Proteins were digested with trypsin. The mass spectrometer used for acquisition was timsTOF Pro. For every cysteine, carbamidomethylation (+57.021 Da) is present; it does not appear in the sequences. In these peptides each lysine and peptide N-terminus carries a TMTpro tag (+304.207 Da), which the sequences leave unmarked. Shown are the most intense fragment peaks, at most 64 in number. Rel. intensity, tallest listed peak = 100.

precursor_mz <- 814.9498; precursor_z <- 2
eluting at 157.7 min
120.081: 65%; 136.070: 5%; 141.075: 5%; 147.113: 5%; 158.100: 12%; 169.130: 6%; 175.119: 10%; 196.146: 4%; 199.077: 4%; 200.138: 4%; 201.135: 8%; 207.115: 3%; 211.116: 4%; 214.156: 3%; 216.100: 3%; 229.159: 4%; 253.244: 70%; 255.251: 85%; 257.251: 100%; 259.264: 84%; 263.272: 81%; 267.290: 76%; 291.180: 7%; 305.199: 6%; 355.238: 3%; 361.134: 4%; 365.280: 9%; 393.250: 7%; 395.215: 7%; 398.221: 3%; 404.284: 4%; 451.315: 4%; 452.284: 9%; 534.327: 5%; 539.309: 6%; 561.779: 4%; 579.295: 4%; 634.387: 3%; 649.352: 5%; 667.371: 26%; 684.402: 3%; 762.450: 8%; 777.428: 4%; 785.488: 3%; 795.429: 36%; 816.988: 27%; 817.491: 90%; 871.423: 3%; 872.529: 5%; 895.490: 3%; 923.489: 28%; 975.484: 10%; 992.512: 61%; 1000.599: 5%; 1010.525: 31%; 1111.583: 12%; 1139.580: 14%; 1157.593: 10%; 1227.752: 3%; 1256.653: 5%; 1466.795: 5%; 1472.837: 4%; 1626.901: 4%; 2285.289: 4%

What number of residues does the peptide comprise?
11 residues.

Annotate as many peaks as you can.
120.08 (imm(F)); 452.28 (b(1)); 539.31 (b(2)); 649.35 (b(3)-H2O); 667.37 (b(3)); 777.43 (b(4)-H2O); 795.43 (b(4)); 895.49 (a(5)); 923.49 (b(5)); 992.51 (b(6)-H2O); 1010.53 (b(6)); 1139.58 (b(7)-H2O); 1157.59 (b(7)); 1256.65 (b(8))

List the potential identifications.
FSQQQSFVQLL
Probability: 99%
Other candidates: none in contention